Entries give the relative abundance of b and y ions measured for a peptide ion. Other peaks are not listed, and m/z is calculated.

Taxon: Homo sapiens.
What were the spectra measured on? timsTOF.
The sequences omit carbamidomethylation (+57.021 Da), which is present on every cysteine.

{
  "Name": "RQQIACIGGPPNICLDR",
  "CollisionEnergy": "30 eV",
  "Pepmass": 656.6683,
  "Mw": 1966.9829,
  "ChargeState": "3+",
  "peak_list": [[395.697, 73, "y6^2"], [413.226, 36, "b3"], [492.750, 80, "y8^2"], [492.756, 68, "b9^2"], [521.261, 83, "y9^2"], [563.261, 20, "y4"], [597.347, 31, "b5"], [676.345, 7, "y5"], [757.377, 58, "b6"], [870.461, 46, "b7"], [887.440, 65, "y7"], [897.443, 39, "b16^2"], [927.483, 8, "b8"], [984.493, 43, "y8"], [984.504, 100, "b9"], [1041.515, 52, "y9"], [1098.536, 9, "y10"], [1371.651, 40, "y12"]]
}

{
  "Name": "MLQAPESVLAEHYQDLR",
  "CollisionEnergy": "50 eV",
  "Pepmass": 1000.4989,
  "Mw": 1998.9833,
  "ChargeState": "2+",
  "peak_list": [[288.203, 40, "y2"], [373.190, 100, "b3"], [403.230, 28, "y3"], [444.228, 63, "b4"], [531.289, 92, "y4"], [831.411, 23, "y6"], [856.423, 38, "b8"], [960.453, 45, "y7"], [1031.490, 42, "y8"], [1144.575, 41, "y9"], [1243.643, 17, "y10"], [1306.646, 20, "b12"], [1330.675, 7, "y11"], [1459.718, 20, "y12"], [1556.770, 8, "y13"]]
}

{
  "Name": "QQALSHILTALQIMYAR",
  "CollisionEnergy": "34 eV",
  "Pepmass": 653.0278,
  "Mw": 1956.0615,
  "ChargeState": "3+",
  "peak_list": [[389.714, 80, "b7^2"], [391.205, 95, "y6^2"], [409.219, 44, "y3"], [446.256, 73, "b8^2"], [496.780, 56, "b9^2"], [540.260, 49, "y4"], [653.344, 50, "y5"], [665.337, 38, "b6"], [781.403, 100, "y6"], [1066.571, 38, "y9"]]
}

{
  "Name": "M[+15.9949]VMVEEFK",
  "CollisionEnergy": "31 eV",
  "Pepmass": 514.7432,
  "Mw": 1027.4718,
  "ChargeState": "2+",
  "peak_list": [[294.181, 43, "y2"], [378.152, 49, "b3"], [423.224, 24, "y3"], [552.266, 100, "y4"], [651.335, 39, "y5"], [782.375, 54, "y6"], [881.444, 41, "y7"]]
}

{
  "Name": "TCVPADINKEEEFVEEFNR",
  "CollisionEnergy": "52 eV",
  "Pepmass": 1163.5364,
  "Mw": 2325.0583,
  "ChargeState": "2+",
  "peak_list": [[361.154, 62, "b3"], [436.230, 73, "y3"], [565.273, 100, "y4"], [644.271, 96, "b6"], [694.315, 82, "y5"], [793.384, 46, "y6"], [871.398, 77, "b8"], [940.452, 62, "y7"], [999.493, 67, "b9"], [1128.535, 76, "b10"], [1198.537, 30, "y9"], [1327.580, 27, "y10"], [1569.718, 29, "y12"]]
}

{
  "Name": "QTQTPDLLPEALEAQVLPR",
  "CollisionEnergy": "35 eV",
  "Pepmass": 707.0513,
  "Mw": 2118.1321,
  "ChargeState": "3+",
  "peak_list": [[385.256, 73, "y3"], [459.220, 69, "b4"], [484.324, 81, "y4"], [611.843, 81, "y11^2"], [612.383, 71, "y5"], [671.299, 21, "b6"], [683.420, 62, "y6"], [784.384, 78, "b7"], [812.462, 59, "y7"], [881.491, 60, "y16^2"], [897.468, 26, "b8"], [925.547, 58, "y8"], [996.584, 100, "y9"], [1222.679, 59, "y11"], [1448.847, 18, "y13"]]
}

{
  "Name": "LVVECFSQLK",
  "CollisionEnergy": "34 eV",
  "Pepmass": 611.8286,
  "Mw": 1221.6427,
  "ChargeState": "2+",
  "peak_list": [[213.160, 63, "b2"], [260.197, 55, "y2"], [312.228, 58, "b3"], [388.255, 96, "y3"], [441.271, 100, "b4"], [475.287, 62, "y4"], [622.356, 54, "y5"], [782.387, 92, "y6"], [911.429, 80, "y7"], [1010.498, 43, "y8"], [1109.566, 24, "y9"]]
}

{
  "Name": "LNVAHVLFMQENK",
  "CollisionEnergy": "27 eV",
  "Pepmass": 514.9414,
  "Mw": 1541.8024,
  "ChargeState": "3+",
  "peak_list": [[228.134, 100, "b2"], [518.257, 62, "y4"], [535.299, 23, "b5"], [608.811, 43, "y10^2"], [634.367, 30, "b6"], [649.297, 38, "y5"], [658.345, 57, "y11^2"], [796.366, 51, "y6"], [894.520, 83, "b8"], [909.450, 61, "y7"], [1008.518, 34, "y8"], [1145.577, 36, "y9"]]
}

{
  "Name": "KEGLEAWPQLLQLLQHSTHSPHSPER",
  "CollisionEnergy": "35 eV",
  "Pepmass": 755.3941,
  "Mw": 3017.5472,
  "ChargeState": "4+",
  "peak_list": [[401.214, 44, "y3"], [428.250, 25, "b4"], [456.235, 16, "b8^2"], [488.246, 94, "y4"], [520.264, 48, "b9^2"], [557.293, 17, "b5"], [628.330, 72, "b6"], [636.297, 49, "y11^2"], [697.377, 37, "b12^2"], [700.327, 48, "y12^2"], [722.358, 25, "y6"], [753.919, 42, "b13^2"], [756.869, 46, "y13^2"], [809.390, 26, "y7"], [813.411, 100, "y14^2"], [814.409, 44, "b7"], [877.440, 66, "y15^2"], [933.982, 40, "y16^2"], [990.524, 39, "y17^2"], [1039.521, 70, "b9"], [1103.080, 35, "y19^2"], [1152.605, 18, "b10"], [1271.588, 13, "y11"]]
}